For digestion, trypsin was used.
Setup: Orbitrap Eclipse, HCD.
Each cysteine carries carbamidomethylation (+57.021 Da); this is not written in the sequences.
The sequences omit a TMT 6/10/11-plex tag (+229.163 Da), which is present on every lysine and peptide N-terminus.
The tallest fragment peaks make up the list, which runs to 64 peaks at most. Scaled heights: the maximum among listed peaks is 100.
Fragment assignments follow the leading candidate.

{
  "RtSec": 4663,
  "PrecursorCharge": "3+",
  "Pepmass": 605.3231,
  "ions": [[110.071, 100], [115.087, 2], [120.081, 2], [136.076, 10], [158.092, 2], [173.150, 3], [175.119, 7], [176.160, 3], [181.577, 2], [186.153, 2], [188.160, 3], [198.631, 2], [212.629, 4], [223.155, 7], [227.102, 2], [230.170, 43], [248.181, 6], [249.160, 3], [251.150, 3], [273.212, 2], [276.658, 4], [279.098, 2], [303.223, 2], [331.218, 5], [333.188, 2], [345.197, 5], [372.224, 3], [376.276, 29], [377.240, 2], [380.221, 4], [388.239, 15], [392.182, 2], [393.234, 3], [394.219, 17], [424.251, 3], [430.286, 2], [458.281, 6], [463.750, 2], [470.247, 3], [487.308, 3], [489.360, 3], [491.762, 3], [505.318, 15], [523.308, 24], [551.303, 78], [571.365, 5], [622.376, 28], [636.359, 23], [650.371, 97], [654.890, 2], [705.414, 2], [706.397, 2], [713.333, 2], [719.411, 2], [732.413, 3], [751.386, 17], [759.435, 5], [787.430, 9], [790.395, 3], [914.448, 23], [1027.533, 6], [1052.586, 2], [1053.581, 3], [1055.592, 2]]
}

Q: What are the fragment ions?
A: 110.07 -> H immonium, 136.08 -> Y immonium, 223.16 -> internal-HI-CO, 230.17 -> tag ion, 251.15 -> internal-HI, 279.10 -> internal-YD, 303.22 -> a1, 331.22 -> b1, 376.28 -> y1, 388.24 -> b2, 392.18 -> internal-IYD, 394.22 -> b5++, 487.31 -> y2-H2O, 505.32 -> y2, 523.31 -> a3, 551.30 -> b3, 622.38 -> a4, 636.36 -> y3, 650.37 -> b4, 751.39 -> y4, 759.44 -> a5, 787.43 -> b5, 914.45 -> y5, 1027.53 -> y6

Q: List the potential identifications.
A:
- TGYVHIYDMEK, 0.99

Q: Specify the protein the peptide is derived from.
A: Kelch-like protein 22 (Klhl22, Q99JN2), residues 560 to 570.